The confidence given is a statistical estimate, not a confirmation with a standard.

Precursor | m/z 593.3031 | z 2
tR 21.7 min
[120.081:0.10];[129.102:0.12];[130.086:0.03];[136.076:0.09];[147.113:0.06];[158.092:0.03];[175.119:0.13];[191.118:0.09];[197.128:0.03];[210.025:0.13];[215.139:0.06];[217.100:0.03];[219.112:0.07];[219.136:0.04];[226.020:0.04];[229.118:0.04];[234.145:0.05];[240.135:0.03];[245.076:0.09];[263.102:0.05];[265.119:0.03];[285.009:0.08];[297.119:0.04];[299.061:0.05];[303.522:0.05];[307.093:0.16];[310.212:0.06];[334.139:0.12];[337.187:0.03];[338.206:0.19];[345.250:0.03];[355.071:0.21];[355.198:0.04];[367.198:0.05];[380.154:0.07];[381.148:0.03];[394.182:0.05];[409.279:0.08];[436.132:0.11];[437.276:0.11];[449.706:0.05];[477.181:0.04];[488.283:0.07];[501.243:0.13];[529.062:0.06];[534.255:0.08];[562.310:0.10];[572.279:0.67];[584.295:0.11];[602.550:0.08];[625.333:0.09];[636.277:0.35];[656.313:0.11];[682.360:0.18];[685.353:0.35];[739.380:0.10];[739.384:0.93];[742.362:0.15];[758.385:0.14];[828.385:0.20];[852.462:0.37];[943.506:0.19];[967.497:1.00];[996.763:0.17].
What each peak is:
y1 +R: 175.12
y4 +EIA: 488.28
y5 +H: 625.33
y6 +G: 682.36
y7 +G: 739.38
y8 +L: 852.46
y9 +D: 967.50
b2 +AF: 219.11
b3 +D: 334.14
y1-NH3: 158.09
a2: 191.12
parent-H2O++: 584.30
GGHE internal: 381.15
F immonium: 120.08
Rank 1: AFDLGGHEIAR
Conf.: 0.99
Lower-ranked matches: none in contention
Chemical formula: C52H80N16O16; Calculated monoisotopic mass: 1184.5938 Da; Bonds covered: 7 of 10; Taxon: Chlamydomonas reinhardtii; Order taken from the database: A1-F2, E8-A10

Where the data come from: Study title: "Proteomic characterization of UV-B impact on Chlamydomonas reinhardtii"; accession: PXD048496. The biological source of the sample is Chlamydomonas reinhardtii. Sample details: material: cells, membrane-enriched pellet; treatment: UV-B; time: 16 h; medium: High Salt Medium. The digesting enzyme was trypsin. Mass spectrometer: Q Exactive HF.